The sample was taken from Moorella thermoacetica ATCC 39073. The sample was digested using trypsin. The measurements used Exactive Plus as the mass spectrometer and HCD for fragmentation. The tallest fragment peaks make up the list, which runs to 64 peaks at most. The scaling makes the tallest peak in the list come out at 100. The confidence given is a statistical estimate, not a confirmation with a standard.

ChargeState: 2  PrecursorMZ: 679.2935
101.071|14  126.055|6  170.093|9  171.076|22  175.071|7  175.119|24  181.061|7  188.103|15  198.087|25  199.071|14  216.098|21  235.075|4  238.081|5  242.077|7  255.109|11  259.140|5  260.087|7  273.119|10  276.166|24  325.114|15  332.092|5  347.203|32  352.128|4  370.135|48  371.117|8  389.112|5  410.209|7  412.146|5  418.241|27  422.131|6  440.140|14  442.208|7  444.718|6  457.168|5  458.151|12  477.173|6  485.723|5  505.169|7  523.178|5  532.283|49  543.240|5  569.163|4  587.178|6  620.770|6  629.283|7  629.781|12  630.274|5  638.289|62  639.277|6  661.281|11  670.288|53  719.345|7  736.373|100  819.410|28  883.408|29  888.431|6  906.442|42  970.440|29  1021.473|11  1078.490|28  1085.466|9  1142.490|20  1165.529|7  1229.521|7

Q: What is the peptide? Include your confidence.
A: QSGDSM[+15.9949]GFNAATR, probability 99%

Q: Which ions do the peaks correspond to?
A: y7 (736.373); p-H2O++ (670.288); y5 (532.283); b4-H2O (370.135); y9-CH4SO (906.442); y3 (347.203); y9 (970.440); y8 (883.408); y8-CH4SO (819.410); y11-CH4SO (1078.490); y4 (418.241); b2-H2O (198.087); y2 (276.166); y1 (175.119); b2 (216.098); y11 (1142.490); a2 (188.103); a1 (101.071); b2-NH3 (199.071); b5-NH3 (458.151); y10-CH4SO (1021.473); b3-H2O (255.109); b3 (273.119); y10 (1085.466); b4-NH3 (371.117); y8-CH4SO++ (410.209); y7-NH3 (719.345); y12 (1229.521); y8++ (442.208); y12-CH4SO (1165.529); int. SGD (260.087); int. SGD-H2O (242.077); y2-NH3 (259.140); y9++ (485.723); b5-H2O (457.168); y10++ (543.240); int. SM[+15.9949] (235.075)

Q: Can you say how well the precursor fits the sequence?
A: Against the calculated m/z of 679.2937, the error is -0.3 ppm.